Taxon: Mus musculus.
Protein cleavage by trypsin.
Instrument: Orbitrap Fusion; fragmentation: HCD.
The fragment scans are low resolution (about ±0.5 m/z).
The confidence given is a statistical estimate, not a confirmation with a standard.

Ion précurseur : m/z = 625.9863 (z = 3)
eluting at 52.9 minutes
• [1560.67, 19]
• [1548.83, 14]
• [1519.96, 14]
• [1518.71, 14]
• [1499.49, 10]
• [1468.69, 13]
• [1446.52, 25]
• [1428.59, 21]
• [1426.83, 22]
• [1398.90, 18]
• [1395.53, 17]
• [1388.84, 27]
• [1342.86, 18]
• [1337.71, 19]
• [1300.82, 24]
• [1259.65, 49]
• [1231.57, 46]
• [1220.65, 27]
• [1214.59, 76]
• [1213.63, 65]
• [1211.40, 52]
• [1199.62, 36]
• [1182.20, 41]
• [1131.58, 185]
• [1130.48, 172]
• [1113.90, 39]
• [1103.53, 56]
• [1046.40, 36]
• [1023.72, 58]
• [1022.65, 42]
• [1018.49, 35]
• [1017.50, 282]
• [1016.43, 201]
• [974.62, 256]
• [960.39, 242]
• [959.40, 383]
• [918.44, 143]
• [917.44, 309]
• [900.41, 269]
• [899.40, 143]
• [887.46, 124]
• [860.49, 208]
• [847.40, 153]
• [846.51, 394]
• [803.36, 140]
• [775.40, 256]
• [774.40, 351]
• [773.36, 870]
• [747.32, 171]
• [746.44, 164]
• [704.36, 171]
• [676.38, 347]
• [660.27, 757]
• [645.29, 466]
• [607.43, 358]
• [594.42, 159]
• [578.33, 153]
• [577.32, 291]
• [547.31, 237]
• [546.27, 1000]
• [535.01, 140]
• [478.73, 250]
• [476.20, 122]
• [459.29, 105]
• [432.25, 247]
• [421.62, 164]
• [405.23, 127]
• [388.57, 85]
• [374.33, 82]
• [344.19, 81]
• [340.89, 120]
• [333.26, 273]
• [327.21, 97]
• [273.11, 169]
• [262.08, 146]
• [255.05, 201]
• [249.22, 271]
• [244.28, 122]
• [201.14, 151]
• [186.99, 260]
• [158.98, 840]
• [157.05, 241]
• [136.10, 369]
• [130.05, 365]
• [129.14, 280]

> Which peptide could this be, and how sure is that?
RPQYDIWGNTVNVASR
How sure: confident, 99%

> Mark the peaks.
129.14 [a1], 136.10 [imm(Y)], 157.05 [y1-H2O], 158.98 [imm(W)], 262.08 [y2], 273.11 [b4^2], 333.26 [y3], 432.25 [y4], 459.29 [y9^2], 546.27 [y5], 547.31 [y5 isotope], 607.43 [b10-H2O^2], 645.29 [y6], 660.27 [b5], 746.44 [y7], 773.36 [b6], 774.40 [b6 isotope], 803.36 [y14-NH3^2 or y14-H2O^2], 860.49 [y8 or y15^2], 899.40 [y9-H2O], 900.41 [y9-NH3], 917.44 [y9], 918.44 [y9 isotope], 959.40 [b7], 960.39 [b7 isotope], 1016.43 [b8], 1103.53 [y10], 1130.48 [b9], 1199.62 [y11-NH3], 1213.63 [b10-H2O], 1214.59 [b10-NH3], 1231.57 [b10]

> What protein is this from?
Adenylate cyclase type 1 (Adcy1, O88444), residues 992 to 1007.